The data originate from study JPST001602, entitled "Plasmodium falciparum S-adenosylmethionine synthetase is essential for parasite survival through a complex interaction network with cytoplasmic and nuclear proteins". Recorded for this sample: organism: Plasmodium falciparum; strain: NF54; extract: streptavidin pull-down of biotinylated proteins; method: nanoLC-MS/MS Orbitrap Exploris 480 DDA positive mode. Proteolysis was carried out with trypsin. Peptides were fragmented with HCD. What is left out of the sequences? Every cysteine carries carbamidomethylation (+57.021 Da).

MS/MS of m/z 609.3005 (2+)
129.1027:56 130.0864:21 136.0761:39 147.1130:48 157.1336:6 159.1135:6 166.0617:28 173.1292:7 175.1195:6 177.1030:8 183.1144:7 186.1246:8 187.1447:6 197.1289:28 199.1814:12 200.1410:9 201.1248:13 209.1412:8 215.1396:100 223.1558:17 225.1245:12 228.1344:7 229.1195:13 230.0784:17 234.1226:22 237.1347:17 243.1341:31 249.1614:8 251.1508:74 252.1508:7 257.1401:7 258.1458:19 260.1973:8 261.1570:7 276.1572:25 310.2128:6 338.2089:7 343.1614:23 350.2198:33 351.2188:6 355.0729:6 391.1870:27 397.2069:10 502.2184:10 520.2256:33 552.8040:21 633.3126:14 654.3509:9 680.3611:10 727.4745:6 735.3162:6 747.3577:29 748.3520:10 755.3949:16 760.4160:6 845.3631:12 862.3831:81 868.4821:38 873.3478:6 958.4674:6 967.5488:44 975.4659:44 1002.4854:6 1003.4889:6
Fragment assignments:
147.1130	y1 +K
276.1572	y2 +E
391.1870	y3 +D
520.2256	y4 +E
633.3126	y5 +I
747.3577	y6 +N
862.3831	y7 +D
975.4659	y8 +I
243.1341	b2 +EL
129.1027	y1-H2O
130.0864	y1-NH3
258.1458	y2-H2O
502.2184	y4-H2O
845.3631	y7-NH3
225.1245	b2-H2O
338.2089	b3-H2O
680.3611	b6-H2O
215.1396	a2
200.1410	int. NI-CO
201.1248	int. ID-CO
228.1344	int. NI
229.1195	int. ID
230.0784	int. DN
343.1614	int. IDN
Assignment: ELIDNIEDEK [very strong]
Chemical formula: C51H84N12O22 | Monoisotopic mass: 1216.5823 Da | Precursor mass error: +3.4 ppm | Bonds covered: 8 of 9 | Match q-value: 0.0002 | Observed mass: 1216.586 Da | Residues the ladder does not order: E1-L2